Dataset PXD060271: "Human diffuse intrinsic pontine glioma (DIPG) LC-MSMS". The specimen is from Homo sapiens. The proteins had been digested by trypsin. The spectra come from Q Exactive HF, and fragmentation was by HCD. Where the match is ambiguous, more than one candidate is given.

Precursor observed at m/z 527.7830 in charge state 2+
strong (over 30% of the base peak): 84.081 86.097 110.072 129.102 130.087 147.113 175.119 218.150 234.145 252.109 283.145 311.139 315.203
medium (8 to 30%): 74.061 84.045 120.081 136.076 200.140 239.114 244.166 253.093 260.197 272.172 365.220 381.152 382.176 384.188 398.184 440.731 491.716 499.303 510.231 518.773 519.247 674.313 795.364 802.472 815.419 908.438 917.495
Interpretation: HDGKDEIIK, secure, 99%
Modified residues: none
Elemental formula: C45H75N13O16
Mass error: +5.7 ppm
Matched intensity: 43%
Bond coverage: 4 of 8
Source protein: Cytoplasmic FMR1-interacting protein 1 (CYFIP1, Q7L576)
Protein positions: 1189-1197
Species: Homo sapiens
Observed mass: 1053.551 Da
Residues the ladder does not order: G3-I7
Peaks accounted for: imm E-H2O 84.045, imm K-NH3 84.081, imm L/I 86.097, imm H 110.072, y1-H2O 129.102, y1-NH3 130.087, y1 147.113, b2 253.093, y2 260.197, b7²⁺ 398.184, parent-H2O²⁺ 518.773, b7 795.364, y7 802.472, b8 908.438, y8 917.495